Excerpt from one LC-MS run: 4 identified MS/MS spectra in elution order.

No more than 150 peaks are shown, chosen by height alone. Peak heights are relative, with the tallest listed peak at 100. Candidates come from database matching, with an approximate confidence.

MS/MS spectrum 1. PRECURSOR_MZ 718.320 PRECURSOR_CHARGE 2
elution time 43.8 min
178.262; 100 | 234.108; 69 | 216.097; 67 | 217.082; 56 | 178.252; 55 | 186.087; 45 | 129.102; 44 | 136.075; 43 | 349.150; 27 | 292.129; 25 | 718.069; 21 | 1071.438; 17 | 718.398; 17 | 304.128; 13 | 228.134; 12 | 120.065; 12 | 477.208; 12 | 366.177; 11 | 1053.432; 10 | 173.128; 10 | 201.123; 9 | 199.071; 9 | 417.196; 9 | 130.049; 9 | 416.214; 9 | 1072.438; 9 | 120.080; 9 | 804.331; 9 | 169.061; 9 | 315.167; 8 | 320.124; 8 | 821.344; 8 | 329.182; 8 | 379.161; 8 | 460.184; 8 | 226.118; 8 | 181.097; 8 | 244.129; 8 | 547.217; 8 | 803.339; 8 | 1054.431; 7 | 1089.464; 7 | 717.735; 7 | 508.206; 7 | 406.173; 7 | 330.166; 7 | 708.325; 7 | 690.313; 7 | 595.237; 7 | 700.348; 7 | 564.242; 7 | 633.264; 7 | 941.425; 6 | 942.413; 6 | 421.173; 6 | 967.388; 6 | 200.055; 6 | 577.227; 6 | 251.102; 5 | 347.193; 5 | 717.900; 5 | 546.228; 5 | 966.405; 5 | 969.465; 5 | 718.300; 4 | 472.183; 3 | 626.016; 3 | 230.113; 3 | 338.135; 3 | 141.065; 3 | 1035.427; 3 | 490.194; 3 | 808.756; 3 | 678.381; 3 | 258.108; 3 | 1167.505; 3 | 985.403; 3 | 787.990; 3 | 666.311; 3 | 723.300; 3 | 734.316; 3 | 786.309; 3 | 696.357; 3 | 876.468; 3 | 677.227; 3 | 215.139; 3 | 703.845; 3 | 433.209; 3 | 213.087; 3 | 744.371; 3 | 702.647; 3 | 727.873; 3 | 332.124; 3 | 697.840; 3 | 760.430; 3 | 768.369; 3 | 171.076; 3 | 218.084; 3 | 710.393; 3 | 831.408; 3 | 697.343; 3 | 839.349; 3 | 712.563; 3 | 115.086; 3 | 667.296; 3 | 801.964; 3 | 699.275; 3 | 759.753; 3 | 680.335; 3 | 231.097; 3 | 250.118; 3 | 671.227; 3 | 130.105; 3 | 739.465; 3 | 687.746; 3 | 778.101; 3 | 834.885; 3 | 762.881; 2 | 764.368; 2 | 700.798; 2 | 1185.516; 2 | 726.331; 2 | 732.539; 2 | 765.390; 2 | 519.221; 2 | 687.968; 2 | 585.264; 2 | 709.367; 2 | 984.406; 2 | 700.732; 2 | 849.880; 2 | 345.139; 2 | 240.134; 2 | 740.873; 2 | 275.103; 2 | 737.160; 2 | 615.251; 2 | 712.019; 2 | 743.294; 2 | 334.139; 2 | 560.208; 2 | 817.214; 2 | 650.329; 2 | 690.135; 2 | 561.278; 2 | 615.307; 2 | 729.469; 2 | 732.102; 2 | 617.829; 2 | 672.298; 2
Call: ANYQSSTSYSINT
Probability correct: 0.99
Competing matches: n/a
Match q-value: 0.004
Labelled peaks: 120.07 is y1, 136.08 is imm. Y, 169.06 is b2-NH3, 173.13 is internal-SI-CO, 186.09 is b2, 201.12 is internal-SI, 216.10 is y2-H2O, 217.08 is y2-NH3, 218.08 is y2-NH3 M+1, 228.13 is internal-IN, 234.11 is y2, 251.10 is internal-SY, 292.13 is internal-YQ, 315.17 is internal-SIN, 320.12 is internal-SYS-H2O, 329.18 is y3-H2O, 330.17 is y3-NH3, 332.12 is b3-NH3, 338.14 is internal-SYS, 347.19 is y3, 349.15 is b3, 379.16 is internal-YQS, 406.17 is internal-NYQ, 416.21 is y4-H2O, 417.20 is y4-NH3, 460.18 is b4-NH3, 477.21 is b4, 546.23 is b5-H2O, 547.22 is b5-NH3, 564.24 is b5, 633.26 is b6-H2O, 666.31 is y6-H2O, 667.30 is y6-NH3, 734.32 is b7-H2O, 821.34 is b8-H2O, 839.35 is b8, 941.43 is y9-H2O, 984.41 is b9-H2O, 1071.44 is b10-H2O, 1072.44 is b10-H2O M+1

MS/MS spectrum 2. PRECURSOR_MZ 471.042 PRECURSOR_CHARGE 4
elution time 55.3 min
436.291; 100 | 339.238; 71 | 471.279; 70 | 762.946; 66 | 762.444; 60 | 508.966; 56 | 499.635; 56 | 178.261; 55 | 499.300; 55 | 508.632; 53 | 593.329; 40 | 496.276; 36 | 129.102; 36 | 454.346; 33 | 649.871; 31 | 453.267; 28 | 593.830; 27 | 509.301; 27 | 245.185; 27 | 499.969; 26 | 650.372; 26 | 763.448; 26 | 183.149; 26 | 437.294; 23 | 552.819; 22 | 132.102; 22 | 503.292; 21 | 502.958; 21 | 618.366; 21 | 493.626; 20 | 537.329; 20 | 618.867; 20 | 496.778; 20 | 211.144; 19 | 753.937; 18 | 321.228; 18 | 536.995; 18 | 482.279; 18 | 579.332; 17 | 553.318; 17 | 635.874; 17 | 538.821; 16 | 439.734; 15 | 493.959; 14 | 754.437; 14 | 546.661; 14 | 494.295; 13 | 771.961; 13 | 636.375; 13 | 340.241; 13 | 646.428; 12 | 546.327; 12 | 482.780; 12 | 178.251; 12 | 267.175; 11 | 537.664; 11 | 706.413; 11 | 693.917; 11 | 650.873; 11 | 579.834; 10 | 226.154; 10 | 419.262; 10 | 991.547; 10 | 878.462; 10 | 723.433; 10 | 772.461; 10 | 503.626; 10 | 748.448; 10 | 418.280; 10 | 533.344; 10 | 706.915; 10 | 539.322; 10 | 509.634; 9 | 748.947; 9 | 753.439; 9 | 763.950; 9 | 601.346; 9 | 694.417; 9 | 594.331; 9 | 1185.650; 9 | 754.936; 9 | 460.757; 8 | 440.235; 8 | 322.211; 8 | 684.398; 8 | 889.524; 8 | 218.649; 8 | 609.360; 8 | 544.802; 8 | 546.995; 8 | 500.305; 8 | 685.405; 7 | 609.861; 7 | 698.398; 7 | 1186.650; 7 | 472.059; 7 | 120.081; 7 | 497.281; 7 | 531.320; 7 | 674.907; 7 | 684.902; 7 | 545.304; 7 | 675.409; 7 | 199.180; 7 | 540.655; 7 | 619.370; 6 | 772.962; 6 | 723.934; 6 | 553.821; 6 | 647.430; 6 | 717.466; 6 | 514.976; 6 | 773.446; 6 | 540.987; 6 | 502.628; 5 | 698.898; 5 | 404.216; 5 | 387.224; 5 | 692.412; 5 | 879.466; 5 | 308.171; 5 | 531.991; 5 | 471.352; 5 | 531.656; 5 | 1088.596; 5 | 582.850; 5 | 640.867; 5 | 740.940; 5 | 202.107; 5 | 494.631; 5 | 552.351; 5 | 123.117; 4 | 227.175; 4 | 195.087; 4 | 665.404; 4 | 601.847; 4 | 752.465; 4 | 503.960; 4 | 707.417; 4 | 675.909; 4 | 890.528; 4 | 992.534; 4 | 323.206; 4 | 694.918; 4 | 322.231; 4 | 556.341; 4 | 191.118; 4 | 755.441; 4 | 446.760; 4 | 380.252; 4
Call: KPLPPLAFKHTVGHIIL
Probability correct: 0.99
Competing matches: n/a
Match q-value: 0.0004
Labelled peaks: 120.08 is imm. F, 132.10 is y1, 183.15 is internal-PL-CO, 195.09 is internal-GH, 211.14 is internal-PL, 218.65 is b4^2+, 226.15 is b2, 227.18 is y2-H2O, 245.19 is y2, 267.18 is b5^2+, 308.17 is internal-GHI, 321.23 is b3-H2O, 322.21 is b3-NH3, 322.23 is b3-H2O M+1, 339.24 is b3, 340.24 is b3 M+1, 418.28 is b4-H2O, 419.26 is b4-NH3, 436.29 is b4, 437.29 is b4 M+1, 508.63 is b14^3+, 508.97 is b14^3+ M+1, 509.30 is b14^3+ M+2, 509.63 is b14^3+ M+3, 514.98 is y14^3+, 533.34 is b5, 546.33 is b15^3+, 546.66 is b15^3+ M+1, 547.00 is b15^3+ M+2, 552.35 is y5, 556.34 is b10-H2O^2+, 582.85 is y10^2+, 609.36 is y11-H2O^2+, 609.86 is y11-H2O^2+ M+1, 618.37 is y11^2+, 618.87 is y11^2+ M+1, 619.37 is y11^2+ M+2, 646.43 is b6, 647.43 is b6 M+1, 665.40 is b12^2+, 674.91 is y12^2+, 675.41 is y12^2+ M+1, 675.91 is y12^2+ M+2, 693.92 is b13^2+, 694.42 is b13^2+ M+1, 694.92 is b13^2+ M+2, 717.47 is b7, 723.43 is y13^2+, 723.93 is y13^2+ M+1, 752.47 is y7, 753.44 is b14-H2O^2+, 753.94 is b14-NH3^2+, 754.44 is b14-NH3^2+ M+1, 754.94 is b14-NH3^2+ M+2, 755.44 is b14-NH3^2+ M+3, 762.44 is b14^2+, 762.95 is b14^2+ M+1, 763.45 is b14^2+ M+2, 763.95 is b14^2+ M+3, 771.96 is y14^2+, 772.46 is y14^2+ M+1, 772.96 is y14^2+ M+2, 889.52 is y8, 890.53 is y8 M+1

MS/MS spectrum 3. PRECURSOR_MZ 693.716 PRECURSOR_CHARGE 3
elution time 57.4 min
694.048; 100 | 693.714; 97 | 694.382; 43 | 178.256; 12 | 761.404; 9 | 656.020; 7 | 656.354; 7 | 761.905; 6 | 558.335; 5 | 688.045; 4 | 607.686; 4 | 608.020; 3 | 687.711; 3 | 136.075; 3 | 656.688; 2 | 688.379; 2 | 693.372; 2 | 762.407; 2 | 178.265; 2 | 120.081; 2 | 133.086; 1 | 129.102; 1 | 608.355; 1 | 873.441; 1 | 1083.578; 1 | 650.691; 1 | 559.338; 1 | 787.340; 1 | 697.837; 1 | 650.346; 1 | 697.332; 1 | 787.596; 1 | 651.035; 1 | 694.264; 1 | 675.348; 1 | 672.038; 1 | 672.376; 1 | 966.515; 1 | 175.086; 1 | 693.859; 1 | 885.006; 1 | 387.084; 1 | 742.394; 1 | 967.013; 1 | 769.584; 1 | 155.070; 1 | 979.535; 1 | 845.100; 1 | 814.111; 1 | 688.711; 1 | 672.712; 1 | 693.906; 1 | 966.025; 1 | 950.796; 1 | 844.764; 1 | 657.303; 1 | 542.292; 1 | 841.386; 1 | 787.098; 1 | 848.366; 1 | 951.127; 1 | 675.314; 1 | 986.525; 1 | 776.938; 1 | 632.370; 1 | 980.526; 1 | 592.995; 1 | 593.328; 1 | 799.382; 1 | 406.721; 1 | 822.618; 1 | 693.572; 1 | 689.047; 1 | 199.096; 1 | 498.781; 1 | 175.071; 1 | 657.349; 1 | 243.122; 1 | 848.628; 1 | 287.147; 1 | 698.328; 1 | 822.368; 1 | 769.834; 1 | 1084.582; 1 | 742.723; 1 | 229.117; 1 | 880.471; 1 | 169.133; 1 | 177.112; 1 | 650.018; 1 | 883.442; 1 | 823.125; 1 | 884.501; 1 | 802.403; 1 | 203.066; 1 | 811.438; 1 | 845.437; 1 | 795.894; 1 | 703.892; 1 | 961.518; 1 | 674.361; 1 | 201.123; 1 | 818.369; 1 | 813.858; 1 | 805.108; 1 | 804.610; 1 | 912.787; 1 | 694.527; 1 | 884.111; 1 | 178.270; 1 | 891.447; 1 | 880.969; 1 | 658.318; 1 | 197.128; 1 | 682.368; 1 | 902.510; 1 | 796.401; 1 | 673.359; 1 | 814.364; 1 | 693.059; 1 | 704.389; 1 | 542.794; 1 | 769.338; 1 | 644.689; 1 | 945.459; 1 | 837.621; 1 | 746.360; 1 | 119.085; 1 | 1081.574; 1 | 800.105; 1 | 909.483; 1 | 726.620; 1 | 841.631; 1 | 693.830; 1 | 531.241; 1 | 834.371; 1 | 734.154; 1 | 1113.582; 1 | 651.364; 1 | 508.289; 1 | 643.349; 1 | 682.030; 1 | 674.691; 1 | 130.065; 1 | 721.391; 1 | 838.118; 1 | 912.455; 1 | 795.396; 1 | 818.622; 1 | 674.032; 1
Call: EELRQRLAPLAEDVRGNL
Probability correct: 0.90
Competing matches: n/a
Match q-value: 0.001
Labelled peaks: 229.12 is y2-NH3, 406.72 is b6^2+, 498.78 is b8^2+, 542.29 is y10^2+, 542.79 is y10^2+ M+1, 558.34 is y5, 559.34 is y5 M+1, 607.69 is y16^3+, 608.02 is y16^3+ M+1, 608.36 is y16^3+ M+2, 673.36 is y6, 687.71 is precursor-H2O^3+, 688.05 is precursor-H2O^3+ M+1, 688.38 is precursor-H2O^3+ M+2, 688.71 is precursor-H2O^3+ M+3, 693.71 is precursor^3+, 703.89 is b12^2+, 704.39 is b12^2+ M+1, 761.40 is b13^2+, 761.91 is b13^2+ M+1, 762.41 is b13^2+ M+2, 802.40 is y7, 873.44 is y8, 880.47 is b15-NH3^2+, 880.97 is b15-NH3^2+ M+1, 902.51 is y16-NH3^2+, 979.54 is b8-NH3, 986.53 is y9, 1083.58 is y10, 1084.58 is y10 M+1

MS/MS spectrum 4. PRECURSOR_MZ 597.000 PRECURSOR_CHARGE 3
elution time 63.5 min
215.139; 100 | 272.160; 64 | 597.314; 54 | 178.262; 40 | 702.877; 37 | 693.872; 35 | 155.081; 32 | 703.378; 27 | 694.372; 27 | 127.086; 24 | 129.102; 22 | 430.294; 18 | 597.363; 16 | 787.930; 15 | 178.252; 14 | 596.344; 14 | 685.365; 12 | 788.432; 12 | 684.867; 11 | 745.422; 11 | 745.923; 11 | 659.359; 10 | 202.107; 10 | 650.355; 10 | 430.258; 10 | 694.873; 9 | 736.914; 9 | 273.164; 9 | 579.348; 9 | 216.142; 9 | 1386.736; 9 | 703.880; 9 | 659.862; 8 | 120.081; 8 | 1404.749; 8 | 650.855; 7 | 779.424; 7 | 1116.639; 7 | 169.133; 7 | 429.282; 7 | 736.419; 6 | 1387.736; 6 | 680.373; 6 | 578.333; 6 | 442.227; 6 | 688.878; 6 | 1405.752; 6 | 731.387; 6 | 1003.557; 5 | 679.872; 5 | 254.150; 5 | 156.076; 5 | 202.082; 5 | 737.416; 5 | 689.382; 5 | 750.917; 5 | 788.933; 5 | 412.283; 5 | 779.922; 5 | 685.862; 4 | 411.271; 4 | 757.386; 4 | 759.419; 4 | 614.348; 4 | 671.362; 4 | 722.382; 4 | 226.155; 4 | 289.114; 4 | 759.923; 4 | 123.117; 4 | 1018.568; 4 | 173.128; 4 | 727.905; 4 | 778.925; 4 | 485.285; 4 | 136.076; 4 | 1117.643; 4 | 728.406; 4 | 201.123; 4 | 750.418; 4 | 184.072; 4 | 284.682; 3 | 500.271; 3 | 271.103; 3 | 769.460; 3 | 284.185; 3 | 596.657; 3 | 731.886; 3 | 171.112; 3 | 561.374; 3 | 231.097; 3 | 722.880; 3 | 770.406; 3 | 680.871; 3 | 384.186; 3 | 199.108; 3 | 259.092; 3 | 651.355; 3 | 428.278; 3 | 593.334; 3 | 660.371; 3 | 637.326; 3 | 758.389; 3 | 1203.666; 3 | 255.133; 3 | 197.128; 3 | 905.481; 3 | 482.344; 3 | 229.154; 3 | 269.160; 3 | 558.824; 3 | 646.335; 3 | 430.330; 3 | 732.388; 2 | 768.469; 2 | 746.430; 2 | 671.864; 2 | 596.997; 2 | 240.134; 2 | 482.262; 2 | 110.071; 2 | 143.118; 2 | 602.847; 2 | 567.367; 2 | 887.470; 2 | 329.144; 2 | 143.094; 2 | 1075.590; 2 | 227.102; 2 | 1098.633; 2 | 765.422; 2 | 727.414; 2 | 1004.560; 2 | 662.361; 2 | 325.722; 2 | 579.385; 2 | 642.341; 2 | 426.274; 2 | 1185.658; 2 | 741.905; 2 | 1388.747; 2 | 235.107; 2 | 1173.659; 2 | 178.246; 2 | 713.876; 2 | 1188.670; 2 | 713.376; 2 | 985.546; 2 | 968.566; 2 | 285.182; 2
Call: EEKILRYALSNSIGPV
Probability correct: 0.99
Competing matches: n/a
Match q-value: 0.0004
Labelled peaks: 127.09 is internal-GP-CO, 136.08 is imm. Y, 143.12 is internal-IG-CO, 155.08 is internal-GP, 171.11 is internal-IG, 173.13 is internal-LS-CO, 184.07 is internal-SN-H2O, 197.13 is y2-H2O, 201.12 is internal-LS, 202.08 is internal-SN, 215.14 is y2, 216.14 is y2 M+1, 231.10 is a2, 235.11 is internal-YA, 254.15 is y3-H2O, 259.09 is b2, 271.10 is internal-SNS-H2O, 272.16 is y3, 273.16 is y3 M+1, 289.11 is internal-SNS, 482.26 is b4-H2O, 500.27 is b4, 558.82 is b9^2+, 593.33 is b10-H2O^2+, 597.00 is precursor^3+, 650.36 is b11-H2O^2+, 650.86 is b11-H2O^2+ M+1, 651.36 is b11-H2O^2+ M+2, 659.36 is b11^2+, 659.86 is b11^2+ M+1, 693.87 is b12-H2O^2+, 694.37 is b12-H2O^2+ M+1, 694.87 is b12-H2O^2+ M+2, 702.88 is b12^2+, 703.38 is b12^2+ M+1, 703.88 is b12^2+ M+2, 750.42 is b13-H2O^2+, 750.92 is b13-H2O^2+ M+1, 759.42 is b13^2+, 759.92 is b13^2+ M+1, 769.46 is b6, 778.93 is b14-H2O^2+, 779.42 is b14-NH3^2+, 779.92 is b14-NH3^2+ M+1, 787.93 is b14^2+, 788.43 is b14^2+ M+1, 788.93 is b14^2+ M+2, 985.55 is b8-H2O, 1003.56 is b8, 1004.56 is b8 M+1, 1098.63 is b9-H2O, 1116.64 is b9, 1117.64 is b9 M+1, 1185.66 is b10-H2O, 1203.67 is b10, 1386.74 is b12-H2O, 1387.74 is b12-H2O M+1, 1388.75 is b12-H2O M+2, 1404.75 is b12, 1405.75 is b12 M+1

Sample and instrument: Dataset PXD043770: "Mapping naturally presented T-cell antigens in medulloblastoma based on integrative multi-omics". The sample under study is from Homo sapiens. Sample preparation did not include digestion with a protease. MS2 spectra: HCD, acquired on Orbitrap Fusion Lumos.